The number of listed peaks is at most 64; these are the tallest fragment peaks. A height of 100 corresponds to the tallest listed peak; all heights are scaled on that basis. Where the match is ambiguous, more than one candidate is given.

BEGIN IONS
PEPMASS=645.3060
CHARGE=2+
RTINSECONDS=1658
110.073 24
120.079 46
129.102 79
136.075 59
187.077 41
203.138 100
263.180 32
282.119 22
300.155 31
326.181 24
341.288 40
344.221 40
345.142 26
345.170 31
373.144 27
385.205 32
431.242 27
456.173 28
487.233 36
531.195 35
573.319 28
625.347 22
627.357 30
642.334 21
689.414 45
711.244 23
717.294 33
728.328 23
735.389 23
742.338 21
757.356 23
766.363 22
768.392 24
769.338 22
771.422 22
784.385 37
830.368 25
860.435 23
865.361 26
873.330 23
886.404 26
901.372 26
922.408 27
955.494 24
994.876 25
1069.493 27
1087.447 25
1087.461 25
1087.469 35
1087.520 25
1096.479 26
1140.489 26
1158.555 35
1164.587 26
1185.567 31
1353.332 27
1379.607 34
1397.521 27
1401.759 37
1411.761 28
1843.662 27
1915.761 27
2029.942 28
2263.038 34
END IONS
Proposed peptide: GEGETGWIEGAAI - 99%
Chemical formula: C56H84N14O21 | Error: +3.0 ppm | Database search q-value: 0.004 | Protein match: Plasma membrane calcium-transporting ATPase 1 (ATP2B1, P20020) | Residues: 147-159 | Protein's organism: Homo sapiens | Residues whose order the peaks leave open: G1-E2, G3-E4, T5-G6, E9-A11, A12-I13
Identified fragments:
187.077,b(2)
203.138,y(2)
300.155,int. IEG
345.142,a(4)
373.144,b(4)
456.173,b(5)-H2O
531.195,b(6)
573.319,y(6)
717.294,b(7)
830.368,b(8)
1069.493,b(11)-H2O
1087.469,b(11)
1140.489,b(12)-H2O

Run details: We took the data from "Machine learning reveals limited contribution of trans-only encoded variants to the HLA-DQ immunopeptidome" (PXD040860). The sample analysed here came from Homo sapiens. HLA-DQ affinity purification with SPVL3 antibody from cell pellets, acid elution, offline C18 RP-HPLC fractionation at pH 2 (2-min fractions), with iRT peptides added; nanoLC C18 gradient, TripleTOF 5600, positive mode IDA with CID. Experimental condition: run type: fraction series; strain: IHW09004; material: HLA-homozygous B lymphoblastoid cells; medium: RPMI with 15% fetal bovine serum and sodium pyruvate; extract: HLA-DQ-bound peptides (SPVL3 antibody affinity eluate); fraction: RP-HPLC fraction 23. No protease was used to prepare these peptides. Acquisition was done on TripleTOF 5600.